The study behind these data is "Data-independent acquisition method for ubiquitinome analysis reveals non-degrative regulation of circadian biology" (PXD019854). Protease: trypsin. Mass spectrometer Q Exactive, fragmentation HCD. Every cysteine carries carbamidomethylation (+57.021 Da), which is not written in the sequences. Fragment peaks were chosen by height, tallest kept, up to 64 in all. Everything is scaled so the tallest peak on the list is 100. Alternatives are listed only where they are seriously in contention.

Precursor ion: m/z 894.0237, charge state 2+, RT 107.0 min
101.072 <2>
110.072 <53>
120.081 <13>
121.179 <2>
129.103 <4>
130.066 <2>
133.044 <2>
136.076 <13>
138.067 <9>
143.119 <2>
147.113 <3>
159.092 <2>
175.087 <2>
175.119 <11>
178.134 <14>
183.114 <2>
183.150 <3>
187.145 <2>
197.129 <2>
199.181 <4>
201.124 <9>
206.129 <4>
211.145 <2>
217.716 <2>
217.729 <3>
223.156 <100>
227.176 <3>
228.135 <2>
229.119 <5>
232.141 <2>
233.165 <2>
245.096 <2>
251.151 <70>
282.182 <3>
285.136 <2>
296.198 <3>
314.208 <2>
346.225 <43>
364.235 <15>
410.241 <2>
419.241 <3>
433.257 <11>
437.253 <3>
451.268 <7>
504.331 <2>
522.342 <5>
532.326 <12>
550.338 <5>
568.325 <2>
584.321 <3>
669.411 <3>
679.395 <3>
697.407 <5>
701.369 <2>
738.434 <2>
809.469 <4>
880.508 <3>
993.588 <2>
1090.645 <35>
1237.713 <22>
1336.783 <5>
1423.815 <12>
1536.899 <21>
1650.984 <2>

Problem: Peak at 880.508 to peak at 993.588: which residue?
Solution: It works out to 113.080, which fits leucine or isoleucine (L/I) (residue mass 113.084).

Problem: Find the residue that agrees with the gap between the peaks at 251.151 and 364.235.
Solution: It works out to 113.084, which fits leucine or isoleucine (L/I) (residue mass 113.084).

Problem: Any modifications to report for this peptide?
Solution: No, none.

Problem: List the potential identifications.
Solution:
1) HILSVFPLAAGIFFVR [99%]

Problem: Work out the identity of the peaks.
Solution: 110.072 [imm H] | 120.081 [imm F] | 175.119 [y1] | 183.114 [internal-LS-H2O] | 183.150 [internal-PL-CO] | 199.181 [internal-IL-CO] | 201.124 [internal-LS] | 211.145 [internal-PL] | 223.156 [a2] | 227.176 [internal-IL] | 251.151 [b2] | 282.182 [internal-PLA] | 296.198 [internal-ILS-H2O] | 314.208 [internal-ILS] | 346.225 [b3-H2O] | 364.235 [b3] | 410.241 [internal-PLAAG] | 433.257 [b4-H2O] | 451.268 [b4] | 522.342 [a5] | 532.326 [b5-H2O] | 550.338 [b5] | 568.325 [y4] | 669.411 [a6] | 679.395 [b6-H2O] | 697.407 [b6] | 738.434 [y6] | 809.469 [y7] | 880.508 [y8] | 993.588 [y9] | 1090.645 [y10] | 1237.713 [y11] | 1336.783 [y12] | 1423.815 [y13] | 1536.899 [y14]

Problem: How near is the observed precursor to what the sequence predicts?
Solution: The deviation from the calculated m/z of 894.0220 is +1.9 ppm.